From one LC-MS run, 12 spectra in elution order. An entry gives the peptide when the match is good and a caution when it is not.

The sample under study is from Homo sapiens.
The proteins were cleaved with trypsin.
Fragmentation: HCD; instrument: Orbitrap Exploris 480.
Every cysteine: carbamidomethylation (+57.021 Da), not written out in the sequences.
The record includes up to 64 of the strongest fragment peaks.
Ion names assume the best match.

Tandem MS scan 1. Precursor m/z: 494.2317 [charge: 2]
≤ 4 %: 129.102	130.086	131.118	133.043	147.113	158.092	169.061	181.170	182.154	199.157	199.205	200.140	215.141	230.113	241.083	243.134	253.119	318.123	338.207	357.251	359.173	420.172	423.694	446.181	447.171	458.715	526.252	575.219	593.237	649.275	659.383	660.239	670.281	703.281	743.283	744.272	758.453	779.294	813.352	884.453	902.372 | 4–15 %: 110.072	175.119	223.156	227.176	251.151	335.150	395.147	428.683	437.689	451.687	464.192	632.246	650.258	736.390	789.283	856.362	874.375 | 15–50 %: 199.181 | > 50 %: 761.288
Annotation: immonium C(cam) = 133.04, y(1)-NH3 = 158.09, internal E[Dehydrated]G = 169.06, y(1) = 175.12, a(2) = 199.18, b(2) = 227.18, y(2)-NH3 = 318.12, y(2) = 335.15, b(3) = 338.21, y(7)-H2O++ = 428.68, y(7)++ = 437.69, y(3)-H2O = 446.18, y(3)-NH3 = 447.17, y(3) = 464.19, y(4)-H2O = 575.22, y(4) = 593.24, y(5)-H2O = 632.25, y(5) = 650.26, y(6)-H2O = 743.28, y(6)-NH3 = 744.27, y(6) = 761.29, b(7) = 813.35, y(7)-H2O = 856.36, y(7) = 874.38
Best match: LLE[Dehydrated]GEECR
Probability: 85%
Monoisotopic mass: 986.4491 Da | Share of listed intensity explained: 72% | Observed mass: 986.449 Da | Residues whose order the peaks leave open: none

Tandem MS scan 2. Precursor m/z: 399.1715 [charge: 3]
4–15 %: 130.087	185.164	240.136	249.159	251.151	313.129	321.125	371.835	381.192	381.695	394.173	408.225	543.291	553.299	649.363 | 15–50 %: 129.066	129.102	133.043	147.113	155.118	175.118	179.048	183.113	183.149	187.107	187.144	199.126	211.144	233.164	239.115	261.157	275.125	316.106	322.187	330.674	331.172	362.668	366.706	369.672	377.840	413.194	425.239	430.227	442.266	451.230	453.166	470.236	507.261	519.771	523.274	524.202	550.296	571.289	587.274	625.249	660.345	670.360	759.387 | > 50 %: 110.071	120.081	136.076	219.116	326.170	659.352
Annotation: immonium H = 110.07, immonium F = 120.08, immonium C(cam) = 133.04, immonium Y = 136.08, y(1) = 179.05, y(5)++ = 313.13, y(2) = 316.11, y(6)++ = 369.67, precursor-CH4SO+++ = 377.84, b(3)-CH4SO = 394.17, y(3) = 453.17, b(4)-CH4SO = 507.26, y(4) = 524.20, y(5) = 625.25
Best match: M[Oxidation]YFLTAHHC
Probability: 80%
Observed mass: 1194.493 Da

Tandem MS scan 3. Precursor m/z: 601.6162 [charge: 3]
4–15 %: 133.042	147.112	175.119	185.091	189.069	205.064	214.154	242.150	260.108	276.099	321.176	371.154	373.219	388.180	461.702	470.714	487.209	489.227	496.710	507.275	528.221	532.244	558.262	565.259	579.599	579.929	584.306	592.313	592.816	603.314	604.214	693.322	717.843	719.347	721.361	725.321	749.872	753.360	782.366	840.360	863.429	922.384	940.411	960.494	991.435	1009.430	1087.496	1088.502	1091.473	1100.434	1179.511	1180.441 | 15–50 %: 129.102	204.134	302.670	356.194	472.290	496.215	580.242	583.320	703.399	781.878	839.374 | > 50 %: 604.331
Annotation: y(1)-H2O = 129.10, immonium C(cam) = 133.04, y(1) = 147.11, y(6)++ = 302.67, y(3) = 321.18, b(10)-H2O++ = 461.70, b(10)++ = 470.71, y(5) = 507.28, y(6) = 604.33, y(7) = 703.40, b(8) = 725.32, b(9) = 839.37, y(8) = 863.43, b(10) = 940.41, b(11) = 1100.43
Best match: DSGIHSGANTCVPSVSSK
Probability: 90%
Monoisotopic mass: 1801.8265 Da | Share of listed intensity explained: 37% | Observed mass: 1801.827 Da | Residues whose order the peaks leave open: D1-A8, S14-V15

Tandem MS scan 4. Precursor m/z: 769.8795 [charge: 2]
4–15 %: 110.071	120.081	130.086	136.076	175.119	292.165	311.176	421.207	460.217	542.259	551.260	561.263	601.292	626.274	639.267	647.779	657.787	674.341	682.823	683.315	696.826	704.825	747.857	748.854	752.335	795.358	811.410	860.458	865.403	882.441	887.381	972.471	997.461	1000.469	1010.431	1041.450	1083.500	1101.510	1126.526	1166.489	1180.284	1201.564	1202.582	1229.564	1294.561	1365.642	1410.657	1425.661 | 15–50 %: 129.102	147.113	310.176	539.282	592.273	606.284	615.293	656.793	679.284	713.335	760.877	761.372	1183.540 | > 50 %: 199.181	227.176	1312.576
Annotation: immonium H = 110.07, y(1)-H2O = 129.10, y(1)-NH3 = 130.09, immonium Y = 136.08, y(1) = 147.11, a(2) = 199.18, b(2) = 227.18, y(2)-H2O = 292.17, y(2) = 310.18, y(3)-NH3 = 421.21, y(4) = 539.28, b(10)-H2O++ = 542.26, b(10)++ = 551.26, y(10)++ = 592.27, b(11)-H2O++ = 606.28, b(11)++ = 615.29, y(11)-H2O++ = 647.78, y(11)++ = 656.79, b(6) = 679.28, b(12)++ = 696.83, y(12)-NH3++ = 704.83, y(12)++ = 713.34, precursor-H2O++ = 760.88, precursor-NH3++ = 761.37, y(7) = 860.46, b(8) = 887.38, a(9) = 972.47, y(8) = 997.46, b(9) = 1000.47, b(10)-H2O = 1083.50, b(10) = 1101.51, y(9) = 1126.53, y(10)-NH3 = 1166.49, y(10) = 1183.54, b(11) = 1229.56, y(11)-H2O = 1294.56, y(11) = 1312.58, y(12) = 1425.66
Best match: LLEGEDAHLTQYK + a sodium ion in place of a proton (+21.982 Da) (site open)
Probability: 90%
Observed mass: 1537.744 Da

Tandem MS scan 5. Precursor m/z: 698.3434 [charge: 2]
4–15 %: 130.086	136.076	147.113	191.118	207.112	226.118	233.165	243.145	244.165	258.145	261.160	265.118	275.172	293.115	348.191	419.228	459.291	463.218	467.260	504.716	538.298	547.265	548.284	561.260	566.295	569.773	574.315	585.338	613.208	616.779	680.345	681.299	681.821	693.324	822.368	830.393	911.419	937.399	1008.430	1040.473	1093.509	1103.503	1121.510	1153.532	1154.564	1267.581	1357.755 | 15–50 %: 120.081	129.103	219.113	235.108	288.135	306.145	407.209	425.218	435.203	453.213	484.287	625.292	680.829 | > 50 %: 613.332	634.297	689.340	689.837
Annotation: y(1)-H2O = 129.10, y(1)-NH3 = 130.09, y(1) = 147.11, b(2)-NH3 = 226.12, b(2) = 243.15, y(2)-NH3 = 258.15, y(2) = 275.17, y(4) = 459.29, b(4)-H2O = 467.26, b(9)++ = 504.72, b(10)++ = 561.26, y(5) = 574.32, b(11)-NH3++ = 616.78, b(11)++ = 625.29, precursor-H2O++ = 689.34, precursor-NH3++ = 689.84, b(7) = 822.37, y(8) = 911.42, b(8) = 937.40, b(9) = 1008.43, y(9) = 1040.47, b(10)-H2O = 1103.50, b(10) = 1121.51, y(10) = 1153.53
Best match: NKLEGLEDALQK + a calcium ion in place of two protons (+37.947 Da) (site open)
Probability: 80%
Other possibilities: KNLEGLEDALQK + a calcium ion in place of two protons (+37.947 Da) (site open) (confidence 10%)
Two adjacent residues could be the other way round.
Observed mass: 1394.672 Da

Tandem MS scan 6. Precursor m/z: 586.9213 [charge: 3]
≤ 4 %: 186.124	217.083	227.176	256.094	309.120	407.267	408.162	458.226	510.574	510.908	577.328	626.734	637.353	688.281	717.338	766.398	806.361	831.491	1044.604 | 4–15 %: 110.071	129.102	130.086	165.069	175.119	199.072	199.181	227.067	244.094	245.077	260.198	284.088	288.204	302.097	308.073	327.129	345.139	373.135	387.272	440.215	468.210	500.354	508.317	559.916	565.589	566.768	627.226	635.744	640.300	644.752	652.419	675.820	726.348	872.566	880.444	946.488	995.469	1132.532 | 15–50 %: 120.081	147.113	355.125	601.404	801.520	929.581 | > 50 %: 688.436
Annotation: immonium H = 110.07, immonium F = 120.08, y(1)-H2O = 129.10, y(1)-NH3 = 130.09, y(1) = 147.11, y(2) = 260.20, b(2) = 308.07, internal NEE-H2O = 355.13, internal NEE = 373.14, y(3) = 407.27, y(4) = 508.32, precursor-CH4SO+++ = 565.59, y(9)++ = 566.77, b(5) = 627.23, y(5) = 637.35, y(10)++ = 640.30, y(11)++ = 675.82, y(12)-H2O++ = 717.34, y(12)++ = 726.35, y(6) = 766.40, y(13)++ = 806.36, y(7) = 880.44, y(8) = 995.47, y(9) = 1132.53
Best match: M[Oxidation]CTAFHDNEETFLK
Probability: 99%
Monoisotopic mass: 1757.7389 Da | Share of listed intensity explained: 37% | Observed mass: 1757.742 Da | Residues whose order the peaks leave open: none

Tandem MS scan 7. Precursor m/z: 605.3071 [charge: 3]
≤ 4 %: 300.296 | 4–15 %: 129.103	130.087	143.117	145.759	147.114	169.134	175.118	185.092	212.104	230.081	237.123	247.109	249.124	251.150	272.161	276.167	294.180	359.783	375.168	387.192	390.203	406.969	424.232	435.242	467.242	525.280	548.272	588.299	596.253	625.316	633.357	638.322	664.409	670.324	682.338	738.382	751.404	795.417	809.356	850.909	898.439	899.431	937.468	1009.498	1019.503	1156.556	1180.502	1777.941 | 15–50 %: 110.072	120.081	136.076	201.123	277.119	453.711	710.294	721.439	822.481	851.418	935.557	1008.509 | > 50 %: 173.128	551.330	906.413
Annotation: immonium H = 110.07, immonium Y = 136.08, a(2) = 143.12, y(1) = 175.12, internal PNY = 375.17, y(3) = 435.24, y(7)++ = 453.71, y(5) = 710.29, b(7) = 795.42, y(6) = 809.36, y(14)++ = 850.91, y(14)++ M+1 = 851.42, y(7) = 906.41, y(8) = 1019.50, y(9) = 1156.56
Best match: LGPNYLHIPVN[Deamidated]CPYR
Probability: 90%
Monoisotopic mass: 1812.8981 Da | Share of listed intensity explained: 26% | Observed mass: 1812.899 Da | Residues whose order the peaks leave open: G2-L6, N11-C12, P13-Y14

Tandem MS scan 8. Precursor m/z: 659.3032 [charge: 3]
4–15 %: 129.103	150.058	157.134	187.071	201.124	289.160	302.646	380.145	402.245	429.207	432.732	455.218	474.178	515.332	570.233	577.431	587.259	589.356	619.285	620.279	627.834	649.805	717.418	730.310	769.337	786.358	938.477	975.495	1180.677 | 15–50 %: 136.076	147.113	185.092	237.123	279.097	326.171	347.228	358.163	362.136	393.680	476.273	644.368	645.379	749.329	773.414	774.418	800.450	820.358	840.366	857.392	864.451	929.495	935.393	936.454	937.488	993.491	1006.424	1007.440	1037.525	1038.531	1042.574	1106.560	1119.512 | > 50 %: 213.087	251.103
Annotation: y(1) = 150.06, y(2) = 279.10, b(4) = 474.18, b(5)-NH3 = 570.23, b(5) = 587.26, y(5) = 620.28, y(6) = 749.33, b(7)-NH3 = 769.34, b(7) = 786.36, y(7) = 820.36, b(8)-NH3 = 840.37, b(8) = 857.39, y(8) = 935.39, y(9) = 1006.42, y(10) = 1119.51
Best match: QCANLQAAIADAEQRGEM
Probability: 99%
Monoisotopic mass: 1974.8888 Da | Share of listed intensity explained: 19% | Observed mass: 1974.888 Da | Residues whose order the peaks leave open: Q1-N4, Q6-A7, Q14-G16

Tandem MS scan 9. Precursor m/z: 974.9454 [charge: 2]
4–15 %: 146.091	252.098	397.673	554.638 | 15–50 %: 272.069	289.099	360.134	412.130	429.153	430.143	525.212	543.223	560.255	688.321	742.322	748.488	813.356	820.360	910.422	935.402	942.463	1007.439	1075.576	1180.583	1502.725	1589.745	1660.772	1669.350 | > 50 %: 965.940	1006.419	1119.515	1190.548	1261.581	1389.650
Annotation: b(2)-NH3 = 272.07, b(2) = 289.10, b(3) = 360.13, b(4)-H2O = 429.15, b(4)-NH3 = 430.14, b(5)-NH3 = 543.22, b(5) = 560.26, b(6) = 688.32, b(7)-NH3 = 742.32, b(8)-NH3 = 813.36, y(7) = 820.36, y(8) = 935.40, precursor-H2O++ = 965.94, y(9) = 1006.42, y(10) = 1119.52, y(11) = 1190.55, y(12) = 1261.58, y(13) = 1389.65, y(14) = 1502.73, y(15) = 1589.75, y(16) = 1660.77
Best match: QCASLQAAIADAEQRGEM
Probability: 99%
Monoisotopic mass: 1947.8779 Da | Share of listed intensity explained: 76% | Observed mass: 1947.876 Da | Residues whose order the peaks leave open: Q1-C2, A12-M18

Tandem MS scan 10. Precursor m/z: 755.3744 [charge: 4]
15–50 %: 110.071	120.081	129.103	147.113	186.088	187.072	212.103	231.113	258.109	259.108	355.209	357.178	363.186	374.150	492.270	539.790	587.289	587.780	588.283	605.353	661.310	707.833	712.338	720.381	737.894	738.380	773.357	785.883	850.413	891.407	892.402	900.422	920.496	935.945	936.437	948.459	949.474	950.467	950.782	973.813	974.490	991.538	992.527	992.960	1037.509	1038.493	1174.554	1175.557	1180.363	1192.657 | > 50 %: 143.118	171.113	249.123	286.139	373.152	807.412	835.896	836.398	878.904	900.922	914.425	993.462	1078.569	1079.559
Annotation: immonium H = 110.07, y(1)-H2O = 129.10, a(2) = 143.12, y(1) = 147.11, b(2) = 171.11, internal NA = 186.09, internal AD = 187.07, internal PN = 212.10, internal ADA = 258.11, b(3) = 286.14, y(3) = 355.21, b(4) = 357.18, y(4) = 492.27, y(10)++ = 539.79, y(5) = 605.35, b(14)++ = 707.83, y(6) = 720.38, b(8)-H2O = 738.38, b(15)++ = 773.36, y(7) = 807.41, y(24)+++ = 850.41, b(17)++ = 878.90, b(18)++ = 914.43, y(8) = 920.50, y(28)+++ = 973.81, y(9) = 991.54, y(19)-NH3++ = 1038.49, y(10) = 1078.57
Best match: VADALTNAVAHVDDMPNALSALSDLHAHK, carrying a sodium ion in place of a proton (+21.982 Da) at an undetermined site
Probability: 90%
Observed mass: 3017.468 Da

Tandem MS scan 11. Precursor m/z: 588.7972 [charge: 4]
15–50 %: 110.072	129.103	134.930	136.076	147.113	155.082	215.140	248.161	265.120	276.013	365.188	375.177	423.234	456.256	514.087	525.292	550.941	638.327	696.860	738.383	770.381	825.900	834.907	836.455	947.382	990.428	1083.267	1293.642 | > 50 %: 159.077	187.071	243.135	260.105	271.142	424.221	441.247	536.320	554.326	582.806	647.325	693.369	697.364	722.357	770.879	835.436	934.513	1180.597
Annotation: immonium H = 110.07, y(1)-H2O = 129.10, y(1) = 147.11, internal TL = 215.14, internal IE = 243.14, y(2) = 248.16, internal MQ = 260.11, b(3) = 271.14, b(5)-H2O = 423.23, b(5)-NH3 = 424.22, b(5) = 441.25, y(4) = 456.26, y(9)++ = 525.29, b(6)-H2O = 536.32, b(6) = 554.33, y(10)++ = 582.81, y(11)-H2O++ = 638.33, y(11)++ = 647.33, y(12)++ = 696.86, y(6) = 722.36, y(13)-CH4SO++ = 738.38, y(13)++ = 770.38, y(13)++ M+1 = 770.88, y(14)-NH3++ = 825.90, y(7) = 835.44, y(11) = 1293.64
Best match: QAALGIMQM[Oxidation]VEDTLIEHAHTK
Probability: 95%
Monoisotopic mass: 2351.1614 Da | Share of listed intensity explained: 61% | Observed mass: 2351.160 Da | Residues whose order the peaks leave open: Q1-A3, L4-G5, M7-Q8, T13-L14, E16-H17, A18-H19

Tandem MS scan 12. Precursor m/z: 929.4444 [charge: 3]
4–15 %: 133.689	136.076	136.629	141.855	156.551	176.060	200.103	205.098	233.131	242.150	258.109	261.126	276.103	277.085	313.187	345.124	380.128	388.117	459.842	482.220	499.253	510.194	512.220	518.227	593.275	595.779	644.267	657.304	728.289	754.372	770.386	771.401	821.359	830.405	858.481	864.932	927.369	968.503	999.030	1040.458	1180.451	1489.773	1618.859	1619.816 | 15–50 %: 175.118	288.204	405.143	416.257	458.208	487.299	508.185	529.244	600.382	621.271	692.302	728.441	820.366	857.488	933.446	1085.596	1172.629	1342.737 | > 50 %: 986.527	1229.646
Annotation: immonium Y = 136.08, y(1) = 175.12, internal AQ = 200.10, internal M[Oxidation]I-CO = 233.13, internal QL = 242.15, internal QE = 258.11, internal M[Oxidation]I = 261.13, internal EM[Oxidation] = 277.09, y(2) = 288.20, internal QLA = 313.19, internal QEM[Oxidation] = 405.14, y(3) = 416.26, y(4) = 487.30, internal QIQE = 499.25, internal IQEM[Oxidation] = 518.23, y(5) = 600.38, y(6) = 728.44, y(7) = 857.49, y(15)-H2O++ = 864.93, b(7) = 927.37, y(8) = 986.53, b(8) = 1040.46, y(9) = 1085.60, y(10) = 1172.63, y(11) = 1229.65, y(12) = 1342.74, y(13) = 1489.77
Best match: YCM[Dioxidation]QLAQIQEM[Oxidation]IGSVEEQLAQLR
Probability: 85%
Monoisotopic mass: 2785.3085 Da | Share of listed intensity explained: 62% | Observed mass: 2785.311 Da | Residues whose order the peaks leave open: Y1-Q7, Q9-E10